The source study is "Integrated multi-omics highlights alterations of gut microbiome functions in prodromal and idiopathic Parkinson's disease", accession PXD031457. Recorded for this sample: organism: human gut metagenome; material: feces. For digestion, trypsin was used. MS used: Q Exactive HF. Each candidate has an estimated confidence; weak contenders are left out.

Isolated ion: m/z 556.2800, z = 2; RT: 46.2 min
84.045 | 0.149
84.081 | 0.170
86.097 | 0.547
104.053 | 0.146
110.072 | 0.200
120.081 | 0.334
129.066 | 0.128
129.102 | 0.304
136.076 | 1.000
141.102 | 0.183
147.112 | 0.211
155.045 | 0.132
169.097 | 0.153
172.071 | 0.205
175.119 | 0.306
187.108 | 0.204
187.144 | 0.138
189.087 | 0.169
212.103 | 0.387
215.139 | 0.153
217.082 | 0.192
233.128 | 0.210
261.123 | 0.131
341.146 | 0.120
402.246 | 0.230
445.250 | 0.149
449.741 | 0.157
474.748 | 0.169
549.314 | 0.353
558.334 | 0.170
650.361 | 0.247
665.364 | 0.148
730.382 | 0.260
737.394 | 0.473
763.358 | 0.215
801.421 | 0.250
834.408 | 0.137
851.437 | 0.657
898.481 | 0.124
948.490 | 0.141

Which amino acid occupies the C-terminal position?
Arginine, symbol R.

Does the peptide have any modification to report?
Modifications to report: none.

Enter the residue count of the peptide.
Residues: 10.

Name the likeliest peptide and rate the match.
YPNSTFVAGR [0.99]

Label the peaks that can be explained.
F immonium (120.081) | internal AG (129.066) | Y immonium (136.076) | y1 (175.119) | internal ST (189.087) | internal PN (212.103) | a2 (233.128) | b2 (261.123) | y4 (402.246) | y9(2+) (474.748) | y5 (549.314) | y6 (650.361) | y7 (737.394) | y8-NH3 (834.408) | y8 (851.437) | y9 (948.490)

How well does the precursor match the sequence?
The theoretical value, m/z 556.2802, yields a relative error of -0.3 ppm.

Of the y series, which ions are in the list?
y1, y4, y5, y6, y7, y8 and y9.

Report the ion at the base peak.
m/z 136.076 is labelled Y immonium, which refers to the immonium ion of tyrosine.